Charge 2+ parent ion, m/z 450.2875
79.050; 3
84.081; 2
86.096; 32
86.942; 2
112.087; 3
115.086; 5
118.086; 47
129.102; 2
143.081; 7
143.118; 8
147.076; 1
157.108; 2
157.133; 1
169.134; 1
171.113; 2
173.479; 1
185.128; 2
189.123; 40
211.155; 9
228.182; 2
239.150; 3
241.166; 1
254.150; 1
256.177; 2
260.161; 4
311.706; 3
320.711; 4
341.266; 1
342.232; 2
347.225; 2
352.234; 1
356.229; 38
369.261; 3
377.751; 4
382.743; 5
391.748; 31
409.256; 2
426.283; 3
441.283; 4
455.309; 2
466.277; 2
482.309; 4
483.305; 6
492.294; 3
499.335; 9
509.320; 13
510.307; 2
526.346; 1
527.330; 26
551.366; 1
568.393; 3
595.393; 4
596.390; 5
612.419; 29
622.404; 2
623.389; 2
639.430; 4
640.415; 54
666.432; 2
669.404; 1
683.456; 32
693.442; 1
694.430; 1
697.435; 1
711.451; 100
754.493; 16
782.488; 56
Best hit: RVLGTLAAV (secure, 99%)
Elemental formula: C40H74N12O11; Theoretical neutral mass: 898.5600 Da; Error: +0.5 ppm; Share of listed intensity explained: 88%; Bond coverage: 7 of 8; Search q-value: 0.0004; Protein match: Zinc phosphodiesterase ELAC protein 2 (ELAC2, Q9BQ52); Measured neutral mass: 898.560 Da; Order taken from the database: R1-V2
Ion assignments:
  86.096 imm(L/I)
  112.087 imm(R-NH3)
  115.086 int AA-CO
  118.086 y1
  143.081 int AA
  157.133 int LA-CO
  171.113 y2-H2O
  185.128 int LA
  189.123 y2
  228.182 a2
  239.150 b2-NH3
  256.177 b2
  260.161 y3
  311.706 b6-H2O++
  320.711 b6++
  341.266 a3
  347.225 b7-H2O++
  352.234 b3-NH3
  356.229 b7++
  369.261 b3
  382.743 b8-H2O++
  391.748 b8++
  409.256 b4-NH3
  426.283 b4
  441.283 p-H2O++
  499.335 a5
  509.320 b5-H2O
  510.307 b5-NH3
  527.330 b5
  612.419 a6
  622.404 b6-H2O
  623.389 b6-NH3
  640.415 b6
  683.456 a7
  693.442 b7-H2O
  694.430 b7-NH3
  711.451 b7
  754.493 a8
  782.488 b8

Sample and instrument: Species of origin: Homo sapiens. The sample: run type: fraction series; strain: SK-N-MC expressing HLA-A*02:01; material: cells; health: Ewing sarcoma; treatment: interferon gamma; dose: 100 IU/mL; time: 24 h; extract: HLA class I peptides (bb7.2 immunoprecipitation); fraction: 10. Data were acquired on peptides that had not been treated with a protease. Spectra from Orbitrap Fusion, fragmentation method HCD.